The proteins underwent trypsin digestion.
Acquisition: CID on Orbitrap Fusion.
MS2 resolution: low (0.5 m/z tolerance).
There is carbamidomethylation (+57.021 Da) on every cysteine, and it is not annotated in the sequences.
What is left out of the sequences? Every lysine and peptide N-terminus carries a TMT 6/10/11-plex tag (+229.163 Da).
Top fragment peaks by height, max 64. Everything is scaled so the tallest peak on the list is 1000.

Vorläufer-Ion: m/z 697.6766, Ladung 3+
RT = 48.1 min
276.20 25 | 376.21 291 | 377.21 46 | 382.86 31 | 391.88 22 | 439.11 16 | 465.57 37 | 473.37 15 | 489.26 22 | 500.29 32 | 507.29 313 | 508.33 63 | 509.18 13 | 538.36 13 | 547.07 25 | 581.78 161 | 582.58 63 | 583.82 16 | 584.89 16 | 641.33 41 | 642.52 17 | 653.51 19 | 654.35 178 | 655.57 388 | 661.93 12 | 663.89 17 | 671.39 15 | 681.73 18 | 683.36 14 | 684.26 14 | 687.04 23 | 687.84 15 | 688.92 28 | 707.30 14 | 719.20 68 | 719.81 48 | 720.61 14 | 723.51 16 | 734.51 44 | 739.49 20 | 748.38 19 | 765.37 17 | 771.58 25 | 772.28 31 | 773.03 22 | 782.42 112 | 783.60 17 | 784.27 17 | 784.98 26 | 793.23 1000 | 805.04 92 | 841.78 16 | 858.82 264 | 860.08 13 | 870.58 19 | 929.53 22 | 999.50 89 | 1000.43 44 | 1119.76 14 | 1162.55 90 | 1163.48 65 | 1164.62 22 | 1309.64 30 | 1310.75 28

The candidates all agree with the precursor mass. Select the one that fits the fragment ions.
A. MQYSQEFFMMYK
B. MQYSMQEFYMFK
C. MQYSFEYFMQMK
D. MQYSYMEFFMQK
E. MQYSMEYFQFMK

Option E. Ion matches (b and y): 4 for A, 7 for B, 6 for C, 10 for D and 15 for E.

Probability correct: 99%
Fragment matches: 376.21: y1, 377.21: y1 M+1, 391.88: y4++, 500.29: b6++, 507.29: y2, 508.33: y2 M+1, 581.78: b7++, 654.35: y3, 655.57: b8++, 782.42: y4, 783.60: y4 M+1, 793.23: b10++, 858.82: b11++, 929.53: y5, 999.50: b6, 1000.43: b6 M+1, 1162.55: b7, 1163.48: b7 M+1, 1309.64: b8, 1310.75: b8 M+1